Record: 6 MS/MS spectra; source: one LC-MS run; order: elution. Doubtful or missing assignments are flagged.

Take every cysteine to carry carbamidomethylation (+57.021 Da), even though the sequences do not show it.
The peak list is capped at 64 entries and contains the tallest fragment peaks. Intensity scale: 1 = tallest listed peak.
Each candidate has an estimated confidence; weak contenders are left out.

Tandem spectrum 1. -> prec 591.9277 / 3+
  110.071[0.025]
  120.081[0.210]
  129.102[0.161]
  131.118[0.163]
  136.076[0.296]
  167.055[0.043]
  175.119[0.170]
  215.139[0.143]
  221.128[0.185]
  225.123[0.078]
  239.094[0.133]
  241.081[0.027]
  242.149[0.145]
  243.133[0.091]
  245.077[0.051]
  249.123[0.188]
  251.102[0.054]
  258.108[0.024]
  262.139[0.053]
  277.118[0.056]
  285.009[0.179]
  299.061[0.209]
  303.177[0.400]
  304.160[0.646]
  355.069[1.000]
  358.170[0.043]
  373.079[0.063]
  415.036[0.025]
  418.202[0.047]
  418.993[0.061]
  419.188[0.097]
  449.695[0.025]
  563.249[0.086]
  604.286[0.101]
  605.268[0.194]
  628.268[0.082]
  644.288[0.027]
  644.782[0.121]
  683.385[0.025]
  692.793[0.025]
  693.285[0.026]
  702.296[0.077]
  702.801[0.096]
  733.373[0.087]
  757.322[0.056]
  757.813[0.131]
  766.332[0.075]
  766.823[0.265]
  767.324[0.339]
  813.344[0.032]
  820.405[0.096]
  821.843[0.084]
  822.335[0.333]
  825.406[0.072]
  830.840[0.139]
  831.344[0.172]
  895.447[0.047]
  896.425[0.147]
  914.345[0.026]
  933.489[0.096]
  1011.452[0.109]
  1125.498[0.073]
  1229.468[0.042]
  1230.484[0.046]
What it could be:
1. IQEDYNDKYWDQ[+0.9840]R [secure, 98%]
Modifications: deamidation on Q12
Monoisotopic mass: 1772.7642 Da
From protein: Gamma-tubulin complex component 2 (TUBGCP2, Q9BSJ2)
Residues: 419-431
Observed mass: 1772.761 Da
Annotation:
304.160: y(2)
767.324: y(11)++ M+1
822.335: y(12)-NH3++
136.076: Y immonium
766.823: y(11)++
605.268: y(4)
831.344: y(12)++ M+1
175.119: y(1)
896.425: y(6)
242.149: b(2)
830.840: y(12)++
757.813: y(11)-H2O++
644.782: y(9)++
1011.452: y(7)
419.188: y(3)
702.801: y(10)++ M+1
563.249: y(8)++
821.843: y(12)-H2O++
225.123: b(2)-NH3
702.296: y(10)++
1125.498: y(8)
358.170: internal NDK
693.285: y(10)-H2O++

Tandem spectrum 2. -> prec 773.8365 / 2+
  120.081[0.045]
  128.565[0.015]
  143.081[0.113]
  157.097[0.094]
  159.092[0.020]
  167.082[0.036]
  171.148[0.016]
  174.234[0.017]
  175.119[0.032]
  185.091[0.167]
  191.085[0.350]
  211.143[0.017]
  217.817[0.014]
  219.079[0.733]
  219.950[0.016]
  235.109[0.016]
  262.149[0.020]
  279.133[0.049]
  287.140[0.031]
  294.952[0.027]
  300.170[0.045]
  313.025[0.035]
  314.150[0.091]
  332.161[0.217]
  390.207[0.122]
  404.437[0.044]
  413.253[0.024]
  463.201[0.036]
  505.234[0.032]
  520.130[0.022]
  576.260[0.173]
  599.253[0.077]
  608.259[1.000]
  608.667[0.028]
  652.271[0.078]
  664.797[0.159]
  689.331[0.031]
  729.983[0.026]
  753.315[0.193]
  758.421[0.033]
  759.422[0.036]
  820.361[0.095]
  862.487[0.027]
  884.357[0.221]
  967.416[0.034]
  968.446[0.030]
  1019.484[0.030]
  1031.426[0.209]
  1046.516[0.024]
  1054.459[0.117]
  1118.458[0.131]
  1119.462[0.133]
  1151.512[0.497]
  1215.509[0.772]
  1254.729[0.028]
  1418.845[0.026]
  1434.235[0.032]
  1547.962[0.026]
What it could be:
1. SMIPSFMTM[+15.9949]DQSR [secure, 99%]
Modifications: oxidation on M9
Monoisotopic mass: 1545.6626 Da
From protein: Gamma-tubulin complex component 3 (TUBGCP3, Q96CW5)
Residues: 469-481
Observed mass: 1545.658 Da
Annotation:
608.259: y(10)++
1215.509: y(10)
219.079: b(2)
1151.512: y(10)-CH4SO
191.085: a(2)
884.357: y(7)
332.161: b(3)
1031.426: y(8)
753.315: y(6)
576.260: y(10)-CH4SO++
185.091: internal PS
664.797: y(11)++
1119.462: y(9) M+1
1118.458: y(9)
390.207: y(3)
1054.459: y(9)-CH4SO
820.361: y(7)-CH4SO
157.097: internal PS-CO
314.150: b(3)-H2O
652.271: y(5)
599.253: y(10)-H2O++
120.081: F immonium
463.201: internal PSFM
167.082: internal PS-H2O
505.234: y(4)
175.119: y(1)
262.149: y(2)
211.143: internal IP
235.109: internal SF

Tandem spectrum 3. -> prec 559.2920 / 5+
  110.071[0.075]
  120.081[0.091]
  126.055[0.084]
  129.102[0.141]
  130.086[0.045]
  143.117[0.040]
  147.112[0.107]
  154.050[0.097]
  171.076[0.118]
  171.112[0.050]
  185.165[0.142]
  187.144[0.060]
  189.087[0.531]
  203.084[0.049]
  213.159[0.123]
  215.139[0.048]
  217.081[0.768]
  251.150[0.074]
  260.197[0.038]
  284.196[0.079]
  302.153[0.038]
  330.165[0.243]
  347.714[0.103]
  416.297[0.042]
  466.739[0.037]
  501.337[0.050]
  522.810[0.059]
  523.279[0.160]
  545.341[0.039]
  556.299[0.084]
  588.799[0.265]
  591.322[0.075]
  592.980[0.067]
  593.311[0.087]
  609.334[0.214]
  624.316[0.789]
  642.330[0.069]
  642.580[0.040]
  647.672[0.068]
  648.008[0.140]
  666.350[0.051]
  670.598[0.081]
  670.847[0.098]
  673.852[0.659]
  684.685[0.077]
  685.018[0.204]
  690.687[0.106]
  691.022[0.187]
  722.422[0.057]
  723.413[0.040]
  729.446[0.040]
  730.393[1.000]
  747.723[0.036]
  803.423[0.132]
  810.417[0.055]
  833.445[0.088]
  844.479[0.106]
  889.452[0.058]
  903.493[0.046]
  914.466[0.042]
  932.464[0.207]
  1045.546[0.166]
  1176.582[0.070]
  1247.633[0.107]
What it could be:
1. ILHSTGLEFQ[+0.9840]HQVEEAKDLDQLIK [uncertain, 50%]
2. ILHSTGLEFQHQVEEAKDLDQLIK selected as M+1 [outside chance, 35%]
3. ILHSTGLEFQHQ[+0.9840]VEEAKDLDQLIK [outside chance, 10%]
From protein: Gamma-tubulin complex component 5 (TUBGCP5, Q96RT8)
Residues: 905-928
Observed mass: 2791.424 Da
Annotation (best match):
624.316: b(11)-NH3++
609.334: b(6)
691.022: y(17)+++
129.102: y(1)-H2O
648.008: y(16)+++
147.112: y(1)
844.479: y(7)
120.081: F immonium
833.445: y(14)++
110.071: H immonium
591.322: b(6)-H2O
187.144: y(3)++
889.452: y(15)-NH3++
722.422: b(7)
810.417: y(21)+++
501.337: y(4)
130.086: y(1)-NH3
729.446: y(6)
260.197: y(2)
747.723: y(19)+++

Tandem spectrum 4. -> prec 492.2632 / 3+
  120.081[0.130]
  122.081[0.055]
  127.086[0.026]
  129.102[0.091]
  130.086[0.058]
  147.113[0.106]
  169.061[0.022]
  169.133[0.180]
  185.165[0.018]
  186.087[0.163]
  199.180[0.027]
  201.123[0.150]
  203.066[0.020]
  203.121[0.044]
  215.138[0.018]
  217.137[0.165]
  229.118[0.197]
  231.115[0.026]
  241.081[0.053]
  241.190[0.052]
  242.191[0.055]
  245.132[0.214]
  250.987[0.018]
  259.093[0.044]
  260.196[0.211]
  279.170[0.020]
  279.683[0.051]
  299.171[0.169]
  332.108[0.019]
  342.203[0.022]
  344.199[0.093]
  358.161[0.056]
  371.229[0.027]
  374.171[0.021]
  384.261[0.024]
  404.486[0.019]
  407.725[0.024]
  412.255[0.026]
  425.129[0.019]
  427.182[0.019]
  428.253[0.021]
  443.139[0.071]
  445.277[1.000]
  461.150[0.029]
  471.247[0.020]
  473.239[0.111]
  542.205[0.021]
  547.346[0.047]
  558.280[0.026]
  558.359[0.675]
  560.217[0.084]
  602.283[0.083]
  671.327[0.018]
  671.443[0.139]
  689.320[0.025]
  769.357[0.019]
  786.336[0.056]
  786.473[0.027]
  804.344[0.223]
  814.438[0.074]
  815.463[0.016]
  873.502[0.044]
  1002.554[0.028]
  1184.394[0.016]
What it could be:
1. LMVEESDLLGQLK [secure, 99%]
Modifications: none
Monoisotopic mass: 1473.7749 Da
From protein: Gamma-tubulin complex component 4 (TUBGCP4, Q9UGJ1)
Residues: 343-355
Observed mass: 1473.768 Da
Annotation:
445.277: y(4)
558.359: y(5)
804.344: b(7)
245.132: b(2)
260.196: y(2)
229.118: internal VE
299.171: internal LGQ
217.137: a(2)
186.087: internal GQ
201.123: internal VE-CO
671.443: y(6)
473.239: b(4)
147.113: y(1)
344.199: b(3)
129.102: y(1)-H2O
602.283: b(5)
130.086: y(1)-NH3
786.336: b(7)-H2O
358.161: internal VEE
241.081: internal EE-H2O
279.683: y(5)++
873.502: y(8)
203.121: internal MV-CO
259.093: internal EE
461.150: internal EESD
1002.554: y(9)
786.473: y(7)
371.229: y(3)-NH3
231.115: internal MV
412.255: internal LLGQ
689.320: b(6)
342.203: internal DLL
428.253: y(4)-NH3
203.066: internal SD
332.108: internal ESD

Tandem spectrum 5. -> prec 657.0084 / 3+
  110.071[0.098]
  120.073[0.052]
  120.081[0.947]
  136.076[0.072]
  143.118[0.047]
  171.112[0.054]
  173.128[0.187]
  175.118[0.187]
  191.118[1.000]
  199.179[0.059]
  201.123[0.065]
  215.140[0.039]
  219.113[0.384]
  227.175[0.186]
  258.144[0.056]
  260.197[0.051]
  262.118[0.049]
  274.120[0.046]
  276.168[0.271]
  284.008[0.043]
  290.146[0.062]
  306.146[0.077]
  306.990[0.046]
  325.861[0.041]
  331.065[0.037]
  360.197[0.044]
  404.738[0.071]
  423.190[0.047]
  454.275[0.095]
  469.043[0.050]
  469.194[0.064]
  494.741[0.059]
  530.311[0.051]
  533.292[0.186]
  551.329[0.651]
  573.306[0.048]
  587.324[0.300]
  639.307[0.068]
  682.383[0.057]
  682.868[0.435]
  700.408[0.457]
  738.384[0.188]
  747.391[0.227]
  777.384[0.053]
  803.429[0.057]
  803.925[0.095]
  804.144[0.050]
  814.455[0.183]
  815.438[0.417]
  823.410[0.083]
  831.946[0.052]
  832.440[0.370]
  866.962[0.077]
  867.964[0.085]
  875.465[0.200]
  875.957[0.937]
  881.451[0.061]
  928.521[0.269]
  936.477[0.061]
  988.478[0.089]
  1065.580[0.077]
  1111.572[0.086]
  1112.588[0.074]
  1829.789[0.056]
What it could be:
1. AFSGLEGLEHLN[+0.9840]LGGNAIR [secure, 99%]
Modifications: deamidation on N12
Monoisotopic mass: 1968.0065 Da
From protein: Leucine-rich repeats and immunoglobulin-like domains protein 1 (LRIG1, Q96JA1)
Residues: 401-419
Observed mass: 1968.003 Da
Annotation:
191.118: a(2)
120.081: F immonium
875.957: y(17)++
700.408: y(7)
682.868: y(13)++
815.438: y(8)
219.113: b(2)
832.440: y(16)++
587.324: y(6)
928.521: y(9)
747.391: y(14)++
738.384: y(14)-H2O++
175.118: y(1)
533.292: y(10)++
110.071: H immonium
803.925: y(15)++
306.146: b(3)
1065.580: y(10)
866.962: y(17)-H2O++
258.144: internal SGL
171.112: internal GL
530.311: y(5)
143.118: internal GL-CO

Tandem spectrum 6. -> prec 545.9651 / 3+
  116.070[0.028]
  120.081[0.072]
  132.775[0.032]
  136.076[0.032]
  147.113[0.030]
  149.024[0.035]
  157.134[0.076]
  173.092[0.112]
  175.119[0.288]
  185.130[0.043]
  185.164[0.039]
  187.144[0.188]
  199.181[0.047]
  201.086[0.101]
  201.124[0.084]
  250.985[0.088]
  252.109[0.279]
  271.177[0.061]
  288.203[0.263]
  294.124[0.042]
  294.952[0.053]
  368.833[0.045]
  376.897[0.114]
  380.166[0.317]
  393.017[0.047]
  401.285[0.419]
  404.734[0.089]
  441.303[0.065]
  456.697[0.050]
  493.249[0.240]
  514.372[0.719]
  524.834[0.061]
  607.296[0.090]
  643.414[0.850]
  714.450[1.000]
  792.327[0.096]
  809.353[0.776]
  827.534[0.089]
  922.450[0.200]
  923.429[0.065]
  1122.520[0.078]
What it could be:
1. NHQINSDLAQ[+0.9840]LLLR [secure, 99%]
Modifications: deamidation on Q10
Monoisotopic mass: 1634.8740 Da
From protein: Gamma-tubulin complex component 4 (TUBGCP4, Q9UGJ1)
Residues: 635-648
Observed mass: 1634.873 Da
Annotation:
714.450: y(6)
643.414: y(5)
809.353: b(7)
514.372: y(4)
401.285: y(3)
380.166: b(3)
175.119: y(1)
252.109: b(2)
288.203: y(2)
493.249: b(4)
173.092: internal AQ[+0.9840]-CO
201.086: internal AQ[+0.9840]
792.327: b(7)-NH3
607.296: b(5)
827.534: y(7)
1122.520: b(10)
157.134: internal LA-CO
271.177: y(2)-NH3
185.130: internal LA

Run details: Sample organism: Homo sapiens. Proteins were proteolysed with trypsin. For these spectra the fragmentation method was HCD.